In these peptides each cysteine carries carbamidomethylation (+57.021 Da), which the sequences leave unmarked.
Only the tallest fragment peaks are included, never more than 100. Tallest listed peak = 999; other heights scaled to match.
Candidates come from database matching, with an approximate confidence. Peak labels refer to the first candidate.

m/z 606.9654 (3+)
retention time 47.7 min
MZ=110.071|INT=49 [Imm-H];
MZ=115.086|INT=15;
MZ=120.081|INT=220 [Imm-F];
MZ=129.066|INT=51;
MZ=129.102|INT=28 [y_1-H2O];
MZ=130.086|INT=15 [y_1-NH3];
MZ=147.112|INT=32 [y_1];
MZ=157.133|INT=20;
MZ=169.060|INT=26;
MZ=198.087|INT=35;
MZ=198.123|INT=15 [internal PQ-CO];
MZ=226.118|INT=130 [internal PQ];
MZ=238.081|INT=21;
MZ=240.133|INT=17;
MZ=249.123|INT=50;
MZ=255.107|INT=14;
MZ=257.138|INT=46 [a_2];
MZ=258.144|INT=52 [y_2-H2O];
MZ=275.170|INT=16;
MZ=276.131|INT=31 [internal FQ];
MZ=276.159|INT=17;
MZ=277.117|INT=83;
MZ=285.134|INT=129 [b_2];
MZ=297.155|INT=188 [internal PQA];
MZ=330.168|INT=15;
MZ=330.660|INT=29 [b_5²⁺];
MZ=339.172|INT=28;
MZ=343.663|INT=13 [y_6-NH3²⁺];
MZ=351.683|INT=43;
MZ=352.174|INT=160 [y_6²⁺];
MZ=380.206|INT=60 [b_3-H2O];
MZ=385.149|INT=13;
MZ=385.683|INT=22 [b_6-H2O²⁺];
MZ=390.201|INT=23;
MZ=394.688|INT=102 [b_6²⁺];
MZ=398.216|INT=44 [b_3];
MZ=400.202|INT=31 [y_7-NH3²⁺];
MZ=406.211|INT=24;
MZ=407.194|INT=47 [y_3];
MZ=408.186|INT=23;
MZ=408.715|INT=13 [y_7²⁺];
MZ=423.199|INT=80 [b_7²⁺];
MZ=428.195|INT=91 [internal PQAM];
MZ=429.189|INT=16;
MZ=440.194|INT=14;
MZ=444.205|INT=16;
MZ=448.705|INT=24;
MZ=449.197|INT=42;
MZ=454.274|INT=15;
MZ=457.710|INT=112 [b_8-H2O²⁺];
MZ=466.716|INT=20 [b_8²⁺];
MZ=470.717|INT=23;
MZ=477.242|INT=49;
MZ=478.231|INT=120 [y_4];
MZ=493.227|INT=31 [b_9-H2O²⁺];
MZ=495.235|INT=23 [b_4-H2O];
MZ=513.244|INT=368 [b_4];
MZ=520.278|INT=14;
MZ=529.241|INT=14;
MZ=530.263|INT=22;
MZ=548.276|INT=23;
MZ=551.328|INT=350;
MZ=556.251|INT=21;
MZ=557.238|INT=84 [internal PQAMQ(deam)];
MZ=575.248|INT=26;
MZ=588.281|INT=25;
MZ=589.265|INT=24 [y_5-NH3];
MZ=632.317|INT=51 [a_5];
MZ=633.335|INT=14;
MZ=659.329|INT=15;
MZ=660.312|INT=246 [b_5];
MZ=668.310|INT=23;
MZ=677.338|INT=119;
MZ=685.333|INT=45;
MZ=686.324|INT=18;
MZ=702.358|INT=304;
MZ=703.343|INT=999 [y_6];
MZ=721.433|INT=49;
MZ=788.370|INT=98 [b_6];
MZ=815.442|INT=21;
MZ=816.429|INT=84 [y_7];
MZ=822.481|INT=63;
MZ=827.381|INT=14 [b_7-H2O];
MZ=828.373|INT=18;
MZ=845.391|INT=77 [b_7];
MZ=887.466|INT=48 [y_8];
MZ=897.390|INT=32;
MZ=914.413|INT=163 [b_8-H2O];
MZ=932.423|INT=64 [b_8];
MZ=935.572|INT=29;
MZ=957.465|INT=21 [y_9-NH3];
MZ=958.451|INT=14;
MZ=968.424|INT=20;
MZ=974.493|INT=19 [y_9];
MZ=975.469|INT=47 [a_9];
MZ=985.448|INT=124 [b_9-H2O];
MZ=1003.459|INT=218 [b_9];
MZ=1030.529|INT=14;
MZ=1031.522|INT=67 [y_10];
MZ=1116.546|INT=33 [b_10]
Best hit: HFLDFQGSAIPQAMQ(deam)K (confidence 90%); or HFLDFQGSAIPQ(deam)AMQK (confidence 10%)
The fragments leave the site open.
Elemental formula: C82H123N21O24S
Monoisotopic mass: 1817.8771 Da
Error: -1.5 ppm
Stretches of unproven order: H1-F2, P11-Q12, M14-Q15

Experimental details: The sample was prepared from Homo sapiens. The protease used was trypsin. Fragmentation = HCD.